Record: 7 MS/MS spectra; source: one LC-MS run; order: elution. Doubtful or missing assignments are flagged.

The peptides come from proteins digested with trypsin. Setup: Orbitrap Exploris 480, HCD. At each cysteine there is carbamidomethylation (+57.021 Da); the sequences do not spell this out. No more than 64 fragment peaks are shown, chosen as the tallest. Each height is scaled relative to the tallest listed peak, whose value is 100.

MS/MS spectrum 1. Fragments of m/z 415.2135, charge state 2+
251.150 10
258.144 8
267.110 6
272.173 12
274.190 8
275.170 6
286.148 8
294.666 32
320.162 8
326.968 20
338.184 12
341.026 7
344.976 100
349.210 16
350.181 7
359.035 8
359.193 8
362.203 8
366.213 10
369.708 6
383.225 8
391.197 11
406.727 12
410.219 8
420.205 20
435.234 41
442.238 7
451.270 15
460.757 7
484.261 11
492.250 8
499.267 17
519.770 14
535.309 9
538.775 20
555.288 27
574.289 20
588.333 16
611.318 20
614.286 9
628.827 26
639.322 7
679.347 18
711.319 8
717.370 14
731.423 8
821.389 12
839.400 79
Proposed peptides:
#1 IGSYAYR | 0.65
Neutral mass: 828.412 Da
Peaks accounted for: {"y2": 338.184, "b3": 258.144, "b5": 492.250}

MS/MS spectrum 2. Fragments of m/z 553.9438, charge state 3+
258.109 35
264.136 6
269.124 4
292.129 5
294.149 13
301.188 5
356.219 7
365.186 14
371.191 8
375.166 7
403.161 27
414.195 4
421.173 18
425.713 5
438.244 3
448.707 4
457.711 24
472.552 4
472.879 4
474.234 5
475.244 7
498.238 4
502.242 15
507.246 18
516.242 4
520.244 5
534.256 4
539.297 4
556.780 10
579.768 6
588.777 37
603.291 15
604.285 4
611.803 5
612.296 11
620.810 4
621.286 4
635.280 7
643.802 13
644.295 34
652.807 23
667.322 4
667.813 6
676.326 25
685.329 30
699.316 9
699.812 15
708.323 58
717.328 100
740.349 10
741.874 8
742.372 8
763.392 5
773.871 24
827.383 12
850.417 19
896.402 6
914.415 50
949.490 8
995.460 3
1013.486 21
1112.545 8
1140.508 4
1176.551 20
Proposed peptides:
#1 LIEQYVSSHTHAM(+15.99)K | 0.99
Neutral mass: 1658.810 Da
Peaks accounted for: {"y12^2": 717.328, "y12-18^2": 708.323, "y8": 914.415, "y10^2": 588.777, "EQ internal": 258.109, "y11-17^2": 644.295, "y12-64^2": 685.329, "EQY-18 internal": 403.161, "y13^2": 773.871, "y8^2": 457.711, "y11^2": 652.807, "y9": 1013.486, "y10": 1176.551, "y8-64": 850.417, "y9^2": 507.246, "EQY internal": 421.173, "y5": 603.291, "y4": 502.242, "y3": 365.186, "y2": 294.149, "y11-18^2": 643.802, "y7": 827.383, "y6": 740.349, "y10-64^2": 556.780, "y10-64": 1112.545, "y9-64": 949.490, "y13-64^2 M+1": 742.372, "IEQ internal": 371.191, "y13-64^2": 741.874, "y9-64^2": 475.244, "b3": 356.219, "y8-18": 896.402, "y10-18^2": 579.768, "QY-28 internal": 264.136, "EQYV internal": 520.244, "QY internal": 292.129, "y8-64^2": 425.713, "y3-64": 301.188, "y5-64": 539.297, "y7^2": 414.195, "y9-18^2": 498.238, "y8-18^2": 448.707, "IEQY internal": 534.256, "y11-64^2": 620.810, "y4-64": 438.244}

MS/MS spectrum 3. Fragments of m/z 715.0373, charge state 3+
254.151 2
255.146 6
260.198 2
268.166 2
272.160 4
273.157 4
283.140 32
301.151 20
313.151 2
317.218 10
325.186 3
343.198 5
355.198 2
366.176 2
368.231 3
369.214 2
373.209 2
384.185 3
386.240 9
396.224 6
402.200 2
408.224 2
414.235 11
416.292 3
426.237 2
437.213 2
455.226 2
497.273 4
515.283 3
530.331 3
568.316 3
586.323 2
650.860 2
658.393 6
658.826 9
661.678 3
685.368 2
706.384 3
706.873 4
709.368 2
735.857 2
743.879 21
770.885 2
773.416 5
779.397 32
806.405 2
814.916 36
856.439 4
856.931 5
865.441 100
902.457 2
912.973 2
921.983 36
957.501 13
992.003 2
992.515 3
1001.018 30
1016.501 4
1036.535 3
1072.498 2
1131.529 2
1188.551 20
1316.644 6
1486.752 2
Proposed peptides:
#1 AASAITAAGLKGDNEDQNVGIK | 0.99
Neutral mass: 2142.090 Da
Peaks accounted for: {"y17^2": 865.441, "y18^2": 921.983, "y16^2": 814.916, "y15^2": 779.397, "b4-18": 283.140, "y20^2": 1001.018, "y14^2": 743.879, "b4": 301.151, "y11": 1188.551, "y19^2": 957.501, "b5": 414.235, "y3": 317.218, "a5": 386.240, "y12^2": 658.826, "y12": 1316.644, "y6": 658.393, "b5-18": 396.224, "y17-17^2": 856.931, "y7": 773.416, "ASAI internal": 343.198, "y17-18^2": 856.439, "SAI internal": 272.160, "a4": 273.157, "b6-18": 497.273, "y9": 1016.501, "b6": 515.283, "y5": 530.331, "y21^2": 1036.535, "y4": 416.292, "y10": 1131.529, "y18-18^2": 912.973, "y15-17^2": 770.885, "y8": 902.457, "b7": 586.323, "SAIT internal": 373.209, "y16-17^2": 806.405, "y20-18^2": 992.003, "p-17^3": 709.368, "SAI-18 internal": 254.151, "y14": 1486.752, "y2": 260.198}

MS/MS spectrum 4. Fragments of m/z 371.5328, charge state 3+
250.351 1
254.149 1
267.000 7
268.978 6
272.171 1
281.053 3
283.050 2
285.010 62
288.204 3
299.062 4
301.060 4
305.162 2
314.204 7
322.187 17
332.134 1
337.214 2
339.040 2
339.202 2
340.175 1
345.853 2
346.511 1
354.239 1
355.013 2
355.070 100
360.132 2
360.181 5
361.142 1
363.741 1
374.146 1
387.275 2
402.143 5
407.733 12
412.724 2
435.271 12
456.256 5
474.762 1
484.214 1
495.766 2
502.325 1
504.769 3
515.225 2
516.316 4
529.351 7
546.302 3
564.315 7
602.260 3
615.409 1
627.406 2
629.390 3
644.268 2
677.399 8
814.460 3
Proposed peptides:
#1 NSPHLELFR | 0.99
Neutral mass: 1111.577 Da
Peaks accounted for: {"y2": 322.187, "y3": 435.271, "y6^2": 407.733, "y5": 677.399, "y4": 564.315, "y7^2": 456.256, "y6": 814.460, "y4-18": 546.302, "y2-17": 305.162, "y5^2": 339.202}

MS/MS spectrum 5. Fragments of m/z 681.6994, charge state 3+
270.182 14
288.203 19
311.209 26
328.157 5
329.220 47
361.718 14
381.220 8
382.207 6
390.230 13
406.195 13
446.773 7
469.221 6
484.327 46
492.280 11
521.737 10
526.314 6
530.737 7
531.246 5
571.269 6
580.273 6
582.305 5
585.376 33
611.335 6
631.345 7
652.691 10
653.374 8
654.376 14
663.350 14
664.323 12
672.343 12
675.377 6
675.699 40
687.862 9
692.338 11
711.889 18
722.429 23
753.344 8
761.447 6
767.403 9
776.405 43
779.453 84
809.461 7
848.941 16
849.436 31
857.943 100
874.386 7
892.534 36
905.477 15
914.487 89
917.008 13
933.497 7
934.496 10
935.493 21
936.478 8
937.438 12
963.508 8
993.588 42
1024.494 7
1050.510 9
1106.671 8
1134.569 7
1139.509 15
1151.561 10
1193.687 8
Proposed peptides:
#1 SKIYEDNSLTIGHTPLVR | 0.99
Neutral mass: 2042.076 Da
Peaks accounted for: {"y15^2": 857.943, "y16^2": 914.487, "y7": 779.453, "b3": 329.220, "y4": 484.327, "y14^2": 776.405, "y9": 993.588, "p-18^3": 675.699, "y8": 892.534, "y5": 585.376, "y15-17^2": 849.436, "b3-18": 311.209, "y6": 722.429, "y13^2": 711.889, "y15-18^2": 848.941, "y16-18^2": 905.477, "y6^2": 361.718, "y12^2": 654.376, "y7^2": 390.230, "IYE internal": 406.195, "b8": 937.438, "b4": 492.280, "b10": 1151.561, "y17^3": 652.691, "y14-18^2": 767.403, "b9": 1050.510, "y11": 1193.687, "y10": 1106.671, "y7-18^2": 381.220, "y8^2": 446.773, "b8^2": 469.221, "y7-18": 761.447}

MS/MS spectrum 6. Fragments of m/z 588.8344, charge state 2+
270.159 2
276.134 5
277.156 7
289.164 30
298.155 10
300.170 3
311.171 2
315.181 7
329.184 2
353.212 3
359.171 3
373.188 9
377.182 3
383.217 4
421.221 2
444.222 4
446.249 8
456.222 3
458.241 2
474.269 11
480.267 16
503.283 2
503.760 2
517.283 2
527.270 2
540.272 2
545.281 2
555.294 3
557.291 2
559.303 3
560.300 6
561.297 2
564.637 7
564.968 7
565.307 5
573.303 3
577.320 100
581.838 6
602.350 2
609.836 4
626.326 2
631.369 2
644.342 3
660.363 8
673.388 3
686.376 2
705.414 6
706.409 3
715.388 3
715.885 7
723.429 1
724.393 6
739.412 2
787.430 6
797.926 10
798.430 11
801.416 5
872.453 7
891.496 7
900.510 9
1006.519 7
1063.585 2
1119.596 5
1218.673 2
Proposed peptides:
#1 LYLNAVADAVK | 0.90
Neutral mass: 1175.654 Da
Peaks accounted for: {"y9": 900.510, "b2": 277.156, "y8": 787.430, "y7": 673.388, "y6": 602.350, "y5": 503.283, "y10": 1063.585}
Looks chimeric with: APFQTVLDWKPPHAR [z=3] - y3 383.217, b4 444.222, y4 480.267, y5 577.320, b6 644.342, y6 705.414, b8 872.453, y7 891.496, y8 1006.519, y10 1218.673

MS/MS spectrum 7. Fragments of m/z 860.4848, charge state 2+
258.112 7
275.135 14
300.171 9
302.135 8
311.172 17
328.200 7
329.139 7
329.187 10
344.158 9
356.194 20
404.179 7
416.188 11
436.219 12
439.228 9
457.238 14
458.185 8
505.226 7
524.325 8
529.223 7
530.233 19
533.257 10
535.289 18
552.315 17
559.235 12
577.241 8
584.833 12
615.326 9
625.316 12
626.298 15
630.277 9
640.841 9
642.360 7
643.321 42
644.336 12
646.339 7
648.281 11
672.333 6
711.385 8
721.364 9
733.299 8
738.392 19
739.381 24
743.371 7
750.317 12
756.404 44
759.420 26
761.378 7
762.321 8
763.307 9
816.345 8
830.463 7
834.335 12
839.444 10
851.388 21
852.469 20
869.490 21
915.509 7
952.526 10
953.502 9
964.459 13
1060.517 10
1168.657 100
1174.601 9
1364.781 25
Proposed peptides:
#1 LGANPVPLQLAIGAEEK | 0.90
Neutral mass: 1718.955 Da
Peaks accounted for: {"y11": 1168.657, "y13": 1364.781, "b4": 356.194, "b6-17": 535.289, "b6": 552.315, "NPV internal": 311.172, "b5-17": 436.219, "y11^2": 584.833, "y5": 533.257, "y6": 646.339, "a4": 328.200, "y8": 830.463}